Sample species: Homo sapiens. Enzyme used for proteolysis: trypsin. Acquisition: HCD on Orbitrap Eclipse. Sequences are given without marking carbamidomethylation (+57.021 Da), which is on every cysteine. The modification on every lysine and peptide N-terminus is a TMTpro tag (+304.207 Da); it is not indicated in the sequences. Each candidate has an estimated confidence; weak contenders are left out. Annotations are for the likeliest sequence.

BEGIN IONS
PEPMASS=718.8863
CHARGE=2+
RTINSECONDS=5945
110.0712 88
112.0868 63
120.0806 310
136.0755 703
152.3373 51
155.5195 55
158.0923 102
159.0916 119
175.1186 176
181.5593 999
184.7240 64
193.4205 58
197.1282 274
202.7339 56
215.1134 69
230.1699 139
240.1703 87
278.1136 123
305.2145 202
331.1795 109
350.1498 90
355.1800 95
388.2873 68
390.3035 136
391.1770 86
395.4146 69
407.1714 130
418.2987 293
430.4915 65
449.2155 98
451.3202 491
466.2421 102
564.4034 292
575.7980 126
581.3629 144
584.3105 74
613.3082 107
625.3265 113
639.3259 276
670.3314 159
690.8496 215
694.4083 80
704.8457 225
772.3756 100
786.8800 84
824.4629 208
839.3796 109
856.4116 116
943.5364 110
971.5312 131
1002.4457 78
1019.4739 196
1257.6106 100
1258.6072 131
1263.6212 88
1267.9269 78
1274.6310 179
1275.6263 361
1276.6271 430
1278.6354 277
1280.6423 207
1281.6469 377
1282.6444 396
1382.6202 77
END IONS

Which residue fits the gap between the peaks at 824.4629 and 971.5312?
The observed gap, 147.0683, agrees with the residue mass of phenylalanine (F), 147.0684.

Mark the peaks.
175.1186 → y1
466.2421 → y4
613.3082 → y5
670.3314 → y6
856.4116 → y7
1019.4739 → y8
418.2987 → b1
581.3629 → b2
824.4629 → b4
971.5312 → b5
158.0923 → y1-NH3
215.1134 → y2-NH3
449.2155 → y4-NH3
839.3796 → y7-NH3
1002.4457 → y8-NH3
390.3035 → a1
943.5364 → a5
391.1770 → int(WGF)
407.1714 → int(YWG)
112.0868 → immonium R-NH3
120.0806 → immonium F
136.0755 → immonium Y
159.0916 → immonium W
305.2145 → tag ion

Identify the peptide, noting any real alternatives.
{"LYWGFFSGR": "99%"}

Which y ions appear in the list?
y1, y4, y5, y6, y7 and y8.

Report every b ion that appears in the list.
b1, b2, b4 and b5.